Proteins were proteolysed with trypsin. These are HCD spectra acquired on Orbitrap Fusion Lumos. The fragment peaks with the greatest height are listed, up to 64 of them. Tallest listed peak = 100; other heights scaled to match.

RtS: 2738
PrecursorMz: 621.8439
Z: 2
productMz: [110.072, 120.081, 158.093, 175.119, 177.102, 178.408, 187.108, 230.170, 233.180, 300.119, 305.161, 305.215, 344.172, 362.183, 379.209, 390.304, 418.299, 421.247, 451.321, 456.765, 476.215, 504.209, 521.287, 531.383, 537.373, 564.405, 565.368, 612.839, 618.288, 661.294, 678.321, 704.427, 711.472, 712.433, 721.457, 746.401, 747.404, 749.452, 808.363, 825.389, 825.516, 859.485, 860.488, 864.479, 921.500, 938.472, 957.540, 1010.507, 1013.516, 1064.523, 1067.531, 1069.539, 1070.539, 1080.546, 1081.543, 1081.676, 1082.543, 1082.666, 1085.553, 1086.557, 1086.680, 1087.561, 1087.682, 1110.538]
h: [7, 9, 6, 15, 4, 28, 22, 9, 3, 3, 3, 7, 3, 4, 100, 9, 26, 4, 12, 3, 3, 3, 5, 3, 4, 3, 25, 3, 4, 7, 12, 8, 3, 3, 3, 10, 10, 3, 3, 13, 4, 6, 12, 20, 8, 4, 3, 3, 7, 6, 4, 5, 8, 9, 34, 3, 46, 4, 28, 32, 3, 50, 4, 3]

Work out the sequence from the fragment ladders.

The precursor at m/z 621.8439 with charge 2+ has a neutral mass of 1241.673 Da.

y ladder, starting at 19.018 for water plus a proton, read from the C-terminus:
y1 175.119: +156.101 = R
y3 379.209: +204.090 = a gap that fits F + G (order open)
y? 678.321: +299.112 = a stretch of undetermined residues
y? 825.389: +147.068 = F
How far from the last y ion to MH+? 417.29 = L/I with the terminal +304.21

b ions, from the N-terminus, starting at a proton (1.007):
b1 418.299: +417.292 = L/I with the terminal +304.21
b2 565.368: +147.069 = F
b4 749.452: +184.084 = a gap that fits P + S (order open)
b5 864.479: +115.027 = D
b6 921.500: +57.021 = G
Whole peptide (MH+, less water) minus the last b ion: 303.17 = a gap that fits F + R (order open)

b 921.500 plus y 175.119 differs from the neutral mass plus two protons by 147.07 = F

These singly charged ions give only part of the sequence: [TMTpro]-LF<gap 184.084>DGFR. Any L could be I.

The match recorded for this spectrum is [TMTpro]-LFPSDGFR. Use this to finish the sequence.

Gap 184.084 -> PS (184.085)
The whole peptide comes to 1241.673 Da, against 1241.673 measured.

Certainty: high
Fragment ions: 379.209 -> y3, 418.299 -> b1, 565.368 -> b2, 864.479 -> b5, 175.119 -> y1, 825.389 -> y7, 678.321 -> y6, 390.304 -> a1, 120.081 -> F immonium, 921.500 -> b6, 305.215 -> tag ion, 661.294 -> y6-NH3, 158.093 -> y1-NH3, 362.183 -> y3-NH3, 537.373 -> a2, 305.161 -> y2-NH3, 300.119 -> PSD internal, 749.452 -> b4, 504.209 -> PSDGF internal, 612.839 -> p-H2O(2+), 808.363 -> y7-NH3, 721.457 -> a4